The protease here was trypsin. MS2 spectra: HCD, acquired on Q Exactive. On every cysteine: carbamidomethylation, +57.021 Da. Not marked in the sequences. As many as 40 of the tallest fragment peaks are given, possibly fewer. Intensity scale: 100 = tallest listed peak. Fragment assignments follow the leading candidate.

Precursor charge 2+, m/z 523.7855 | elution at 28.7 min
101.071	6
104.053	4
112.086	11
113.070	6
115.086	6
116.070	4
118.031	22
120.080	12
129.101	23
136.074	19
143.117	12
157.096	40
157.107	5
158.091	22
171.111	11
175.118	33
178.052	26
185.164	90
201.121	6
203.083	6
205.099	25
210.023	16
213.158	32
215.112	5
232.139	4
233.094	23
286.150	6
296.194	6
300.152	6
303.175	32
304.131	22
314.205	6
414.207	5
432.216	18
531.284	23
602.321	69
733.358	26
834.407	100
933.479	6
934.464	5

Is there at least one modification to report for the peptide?
No modification to report.

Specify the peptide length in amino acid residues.
10 residues in total.

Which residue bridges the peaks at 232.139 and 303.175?
Between the peaks lies a gap of 71.036, matching alanine (A), for which the residue mass is 71.037.

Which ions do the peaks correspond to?
- y1, 175.118
- y2, 232.139
- y3, 303.175
- y4, 432.216
- y5, 531.284
- y6, 602.321
- y7, 733.358
- y8, 834.407
- y9, 933.479
- b2, 213.158
- b3, 314.205
- y1-H2O, 157.107
- y1-NH3, 158.091
- y2-NH3, 215.112
- y3-NH3, 286.150
- y4-H2O, 414.207
- b3-H2O, 296.194
- a2, 185.164
- internal AV-CO, 143.117
- internal AV, 171.111
- internal VT, 201.121
- internal MA, 203.083
- internal TM-CO, 205.099
- internal TM, 233.094
- internal AVE, 300.152
- internal TMA, 304.131
- immonium M, 104.053
- immonium R-NH3, 112.086

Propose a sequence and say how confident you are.
IVTMAVEAGR 99%

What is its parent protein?
GTPase Der (der, Q9EWW8), residues 304 to 313.

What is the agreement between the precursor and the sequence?
The error is -2.5 ppm, given a calculated m/z of 523.7868.